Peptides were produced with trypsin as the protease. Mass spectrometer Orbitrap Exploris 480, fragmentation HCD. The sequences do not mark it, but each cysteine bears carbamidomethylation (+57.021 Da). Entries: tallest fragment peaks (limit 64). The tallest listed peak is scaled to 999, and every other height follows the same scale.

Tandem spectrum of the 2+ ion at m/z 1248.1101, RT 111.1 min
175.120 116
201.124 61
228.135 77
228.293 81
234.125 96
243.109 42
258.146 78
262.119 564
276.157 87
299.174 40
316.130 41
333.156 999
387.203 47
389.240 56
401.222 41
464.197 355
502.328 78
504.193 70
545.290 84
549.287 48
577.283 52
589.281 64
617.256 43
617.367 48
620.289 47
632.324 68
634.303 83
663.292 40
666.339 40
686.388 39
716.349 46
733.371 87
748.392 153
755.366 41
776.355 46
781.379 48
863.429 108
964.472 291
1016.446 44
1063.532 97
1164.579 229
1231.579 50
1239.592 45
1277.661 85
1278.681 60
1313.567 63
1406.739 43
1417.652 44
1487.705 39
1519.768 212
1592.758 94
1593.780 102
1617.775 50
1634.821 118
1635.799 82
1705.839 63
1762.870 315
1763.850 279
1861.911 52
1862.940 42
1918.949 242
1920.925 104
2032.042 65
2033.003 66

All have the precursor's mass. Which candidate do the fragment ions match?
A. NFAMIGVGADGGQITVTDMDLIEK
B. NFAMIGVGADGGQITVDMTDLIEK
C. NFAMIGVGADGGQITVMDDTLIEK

Answer: A

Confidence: 99%
Fragment ions: y2 (276.157) | y3 (389.240) | y4 (502.328) | y6 (748.392) | y7 (863.429) | y8 (964.472) | y9 (1063.532) | y10 (1164.579) | y11 (1277.661) | y14 (1519.768) | y15 (1634.821) | y16 (1705.839) | y17 (1762.870) | y18 (1861.911) | y19 (1918.949) | y20 (2032.042) | b2 (262.119) | b3 (333.156) | b4 (464.197) | b5 (577.283) | b6 (634.303) | b7 (733.371) | y2-18 (258.146) | y15-17 (1617.775) | b3-17 (316.130) | b7-17 (716.349) | b11-17 (1016.446) | a2 (234.125) | a5 (549.287) | precursor-17^2+ (1239.592) | internal-TV (201.124) | internal-VGA (228.135) | internal-GGQ (243.109) | internal-GQI (299.174) | internal-MIGV (401.222)